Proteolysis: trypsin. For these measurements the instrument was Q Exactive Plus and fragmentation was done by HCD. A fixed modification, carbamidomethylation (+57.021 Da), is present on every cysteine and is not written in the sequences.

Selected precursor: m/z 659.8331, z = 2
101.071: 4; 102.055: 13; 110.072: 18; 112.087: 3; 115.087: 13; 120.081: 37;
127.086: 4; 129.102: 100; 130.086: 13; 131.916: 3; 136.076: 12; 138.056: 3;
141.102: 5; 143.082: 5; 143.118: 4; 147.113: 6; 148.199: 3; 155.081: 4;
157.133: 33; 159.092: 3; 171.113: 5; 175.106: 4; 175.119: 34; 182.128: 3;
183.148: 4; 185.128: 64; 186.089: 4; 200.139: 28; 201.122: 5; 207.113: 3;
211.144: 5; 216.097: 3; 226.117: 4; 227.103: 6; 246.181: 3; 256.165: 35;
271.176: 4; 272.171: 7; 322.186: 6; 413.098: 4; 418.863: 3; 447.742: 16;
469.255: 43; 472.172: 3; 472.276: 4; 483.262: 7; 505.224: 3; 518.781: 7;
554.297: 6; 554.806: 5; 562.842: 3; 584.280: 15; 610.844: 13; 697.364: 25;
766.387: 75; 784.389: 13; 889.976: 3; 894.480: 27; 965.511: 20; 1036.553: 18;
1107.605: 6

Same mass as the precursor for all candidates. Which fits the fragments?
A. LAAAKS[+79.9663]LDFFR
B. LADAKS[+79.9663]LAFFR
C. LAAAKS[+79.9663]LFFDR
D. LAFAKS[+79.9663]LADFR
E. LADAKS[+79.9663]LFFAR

The answer is A. Totals of matched b and y ions: 7 for A, 4 for B, 5 for C, 3 for D and 2 for E.

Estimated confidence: almost certain
Ions assigned:
175.119 y1
322.186 y2
469.255 y3
584.280 y4
697.364 y5
185.128 b2
256.165 b3
766.387 y6-98
894.480 y7-98
447.742 y7-98(2+)
965.511 y8-98
483.262 y8-98(2+)
1036.553 y9-98
518.781 y9-98(2+)
1107.605 y10-98
554.297 y10-98(2+)
157.133 a2
610.844 precursor-98(2+)
115.087 internal AA-28
143.082 internal AA
200.139 internal AK
271.176 internal AAK
112.087 imm R-17
120.081 imm F